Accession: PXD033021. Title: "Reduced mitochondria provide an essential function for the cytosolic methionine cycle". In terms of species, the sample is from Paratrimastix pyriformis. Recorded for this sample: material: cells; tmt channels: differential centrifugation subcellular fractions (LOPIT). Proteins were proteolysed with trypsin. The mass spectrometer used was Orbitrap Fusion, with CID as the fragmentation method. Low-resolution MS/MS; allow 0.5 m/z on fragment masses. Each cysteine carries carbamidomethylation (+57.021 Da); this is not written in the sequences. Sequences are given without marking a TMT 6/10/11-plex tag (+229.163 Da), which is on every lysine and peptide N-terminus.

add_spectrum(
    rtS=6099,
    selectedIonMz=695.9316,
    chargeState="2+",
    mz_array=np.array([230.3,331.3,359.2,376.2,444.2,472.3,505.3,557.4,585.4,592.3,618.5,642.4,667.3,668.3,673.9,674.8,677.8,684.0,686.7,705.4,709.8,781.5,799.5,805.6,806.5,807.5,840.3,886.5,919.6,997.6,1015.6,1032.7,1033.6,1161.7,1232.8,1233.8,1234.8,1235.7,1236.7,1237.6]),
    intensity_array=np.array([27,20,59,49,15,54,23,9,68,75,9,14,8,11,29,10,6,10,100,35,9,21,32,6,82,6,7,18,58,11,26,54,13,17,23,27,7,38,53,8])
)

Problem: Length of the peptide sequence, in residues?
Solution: Residues: 8.

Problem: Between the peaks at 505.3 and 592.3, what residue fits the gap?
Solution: Here the gap is 87.0, a match for serine (S) with its residue mass of 87.0.

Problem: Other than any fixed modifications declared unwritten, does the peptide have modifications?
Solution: No, nothing to report.

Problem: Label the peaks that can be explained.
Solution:
m/z 686.7: parent-H2O++
m/z 806.5: y5+
m/z 592.3: y3+
m/z 585.4: b3+
m/z 359.2: b1+
m/z 919.6: y6+
m/z 472.3: b2+
m/z 1032.7: y7+
m/z 376.2: y1+
m/z 705.4: y4+
m/z 799.5: b5+
m/z 1015.6: b7+
m/z 505.3: y2+
m/z 781.5: b5-H2O+
m/z 331.3: a1+
m/z 886.5: b6+
m/z 444.2: a2+
m/z 1033.6: y7+ isotope
m/z 997.6: b7-H2O+
m/z 557.4: a3+
m/z 807.5: y5+ isotope

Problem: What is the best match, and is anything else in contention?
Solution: ELLTLSEK [near certain]

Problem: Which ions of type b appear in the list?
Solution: b1, b2, b3, b5, b6 and b7.

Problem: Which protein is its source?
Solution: 40S ribosomal protein S9-2 (PAPYR_5108, A0ABQ8UIJ8), residues 55 to 62.

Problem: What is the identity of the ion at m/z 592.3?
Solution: Ion: y3+. m/z: 592.3. Corresponds to the last 3 residues (SEK), charge 1+.

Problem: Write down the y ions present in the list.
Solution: y1, y2, y3, y4, y5, y6 and y7.